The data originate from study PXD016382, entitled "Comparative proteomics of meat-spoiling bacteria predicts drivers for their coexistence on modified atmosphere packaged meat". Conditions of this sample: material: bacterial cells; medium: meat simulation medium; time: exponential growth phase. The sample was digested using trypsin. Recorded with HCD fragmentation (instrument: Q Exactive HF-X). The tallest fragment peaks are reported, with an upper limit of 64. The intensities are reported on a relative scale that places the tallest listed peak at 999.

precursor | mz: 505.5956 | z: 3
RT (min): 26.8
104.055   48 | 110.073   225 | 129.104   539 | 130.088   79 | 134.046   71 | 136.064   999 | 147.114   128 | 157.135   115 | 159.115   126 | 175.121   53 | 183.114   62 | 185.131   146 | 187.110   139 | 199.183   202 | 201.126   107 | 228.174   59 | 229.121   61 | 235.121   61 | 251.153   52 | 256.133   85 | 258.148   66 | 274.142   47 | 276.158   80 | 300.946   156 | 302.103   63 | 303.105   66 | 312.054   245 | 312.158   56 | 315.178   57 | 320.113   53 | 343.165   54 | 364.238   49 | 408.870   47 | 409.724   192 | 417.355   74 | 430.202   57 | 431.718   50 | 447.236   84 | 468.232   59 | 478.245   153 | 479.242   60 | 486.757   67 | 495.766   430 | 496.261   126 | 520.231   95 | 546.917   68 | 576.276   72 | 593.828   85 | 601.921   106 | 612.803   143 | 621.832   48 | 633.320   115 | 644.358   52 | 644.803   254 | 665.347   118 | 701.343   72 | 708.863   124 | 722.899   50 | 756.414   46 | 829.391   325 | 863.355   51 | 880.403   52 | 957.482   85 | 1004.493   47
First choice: ILHM[Oxidation]ADGKIDEEK
How sure: 0.99
Modified residues: oxidation on M4
Elemental formula: C64H107N17O23S
Intensity explained: 32%
Bond coverage: 9 of 12
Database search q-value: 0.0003
Measured neutral mass: 1513.765 Da
Residues the ladder does not order: A5-D6, G7-K8, D10-E11
Ions assigned: y1-H2O = 129.104; y11 2+ = 644.803; immonium H = 110.073; a2 = 199.183; y7 2+ = 409.724; y11-CH4SO 2+ = 612.803; y1 = 147.114; y5 = 633.320; y4 = 520.231; y2 = 276.158; y1-NH3 = 130.088; y12 2+ = 701.343; y10 2+ = 576.276; y2-H2O = 258.148; y11 3+ = 430.202; b3 = 364.238; immonium M = 104.055; y9 = 1004.493